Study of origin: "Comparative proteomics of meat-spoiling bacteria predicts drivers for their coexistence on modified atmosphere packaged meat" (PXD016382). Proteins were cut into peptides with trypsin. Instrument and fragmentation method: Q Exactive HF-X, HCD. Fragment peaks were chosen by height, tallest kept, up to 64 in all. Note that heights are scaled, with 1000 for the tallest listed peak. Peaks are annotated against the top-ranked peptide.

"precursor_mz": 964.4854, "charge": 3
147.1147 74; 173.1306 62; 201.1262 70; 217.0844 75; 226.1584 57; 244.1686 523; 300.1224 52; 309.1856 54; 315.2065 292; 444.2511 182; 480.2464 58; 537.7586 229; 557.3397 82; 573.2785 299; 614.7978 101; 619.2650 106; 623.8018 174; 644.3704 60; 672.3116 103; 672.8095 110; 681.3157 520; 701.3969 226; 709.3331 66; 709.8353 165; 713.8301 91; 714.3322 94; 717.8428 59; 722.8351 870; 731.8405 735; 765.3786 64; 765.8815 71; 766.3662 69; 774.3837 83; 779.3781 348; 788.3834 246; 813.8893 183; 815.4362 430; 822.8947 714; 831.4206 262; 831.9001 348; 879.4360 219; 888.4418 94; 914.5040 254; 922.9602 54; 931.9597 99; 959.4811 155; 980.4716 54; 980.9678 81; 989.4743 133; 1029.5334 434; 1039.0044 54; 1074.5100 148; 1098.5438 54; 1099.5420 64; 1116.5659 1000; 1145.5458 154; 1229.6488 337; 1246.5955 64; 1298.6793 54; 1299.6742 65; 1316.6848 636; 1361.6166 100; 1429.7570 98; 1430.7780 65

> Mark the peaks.
- 1116.5659: y11
- 722.8351: b13-H2O 2+
- 731.8405: b13 2+
- 822.8947: b15-H2O 2+
- 1316.6848: y13
- 244.1686: y2
- 681.3157: b12 2+
- 1029.5334: y10
- 815.4362: y8
- 779.3781: b14-H2O 2+
- 831.9001: b15 2+
- 1229.6488: y12
- 573.2785: b10 2+
- 315.2065: y3
- 831.4206: b7
- 914.5040: y9
- 788.3834: b14 2+
- 537.7586: b9 2+
- 701.3969: y7
- 879.4360: b16-H2O 2+
- 444.2511: y4
- 623.8018: b11 2+
- 959.4811: b8
- 1145.5458: b10
- 1074.5100: b9
- 989.4743: b18 2+
- 672.8095: b12-H2O 2+ M+1
- 619.2650: b5
- 672.3116: b12-H2O 2+
- 614.7978: b11-H2O 2+
- 1361.6166: b12
- 931.9597: b17 2+
- 888.4418: b16 2+
- 557.3397: y5
- 980.9678: b18-NH3 2+
- 217.0844: int. TD
- 147.1147: y1
- 201.1262: int. LS
- 1299.6742: y13-H2O M+1
- 1099.5420: y11-NH3
- 1246.5955: b11
- 173.1306: int. LS-CO
- 644.3704: y6
- 480.2464: b8 2+
- 226.1584: y2-H2O
- 1039.0044: b19 2+
- 980.4716: b18-H2O 2+
- 922.9602: b17-H2O 2+
- 1298.6793: y13-H2O

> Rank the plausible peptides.
- TQDHHIVQDATDTLSLSDVNGSIEAPK | 0.99

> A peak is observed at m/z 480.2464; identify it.
Peak m/z 480.2464 -> b8 2+: the first 8 residues (TQDHHIVQ), charge 2+.